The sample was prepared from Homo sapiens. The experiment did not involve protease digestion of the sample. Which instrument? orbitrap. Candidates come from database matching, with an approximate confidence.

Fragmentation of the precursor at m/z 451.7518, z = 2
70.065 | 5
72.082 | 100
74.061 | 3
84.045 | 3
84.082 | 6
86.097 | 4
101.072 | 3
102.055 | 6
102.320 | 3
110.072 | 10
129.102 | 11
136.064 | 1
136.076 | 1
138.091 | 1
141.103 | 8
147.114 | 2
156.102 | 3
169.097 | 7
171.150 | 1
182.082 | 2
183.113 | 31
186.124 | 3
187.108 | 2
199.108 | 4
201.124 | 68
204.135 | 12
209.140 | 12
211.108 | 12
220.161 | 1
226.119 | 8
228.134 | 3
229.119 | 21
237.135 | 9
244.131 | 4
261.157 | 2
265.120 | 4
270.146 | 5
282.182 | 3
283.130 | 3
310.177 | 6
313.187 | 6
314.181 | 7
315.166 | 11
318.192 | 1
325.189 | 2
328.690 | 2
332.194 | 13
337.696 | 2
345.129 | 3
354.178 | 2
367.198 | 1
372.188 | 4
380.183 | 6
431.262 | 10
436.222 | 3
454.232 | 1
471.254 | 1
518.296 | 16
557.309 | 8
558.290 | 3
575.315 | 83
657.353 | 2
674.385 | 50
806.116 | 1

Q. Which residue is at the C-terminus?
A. Lysine, symbol K.

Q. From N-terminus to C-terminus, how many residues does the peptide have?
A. 9 residues in total.

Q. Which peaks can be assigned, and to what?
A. imm(V) (72.082), imm(E-H2O) (84.045), imm(K-NH3) (84.082), imm(Q) (101.072), a1 (102.055), y1-H2O (129.102), y1 (147.114), y2-H2O (186.124), y2-NH3 (187.108), a2 (201.124), y2 (204.135), b2-H2O (211.108), int VGS-H2O (226.119), int VQ (228.134), b2 (229.119), int VGS (244.131), b3-H2O (310.177), y3-H2O (314.181), y3-NH3 (315.166), y7-H2O 2+ (328.690), y3 (332.194), y7 2+ (337.696), b4-H2O (367.198), int GSVQ (372.188), y4 (431.262), b5-H2O (454.232), y5 (518.296), y6-H2O (557.309), y6-NH3 (558.290), y6 (575.315), y7-NH3 (657.353), y7 (674.385)

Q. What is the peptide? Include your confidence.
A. EVVGSVQGK
Estimated confidence: very high
Could also be: -

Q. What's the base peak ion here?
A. The signal at m/z 72.082 is annotated imm(V): the immonium ion of valine.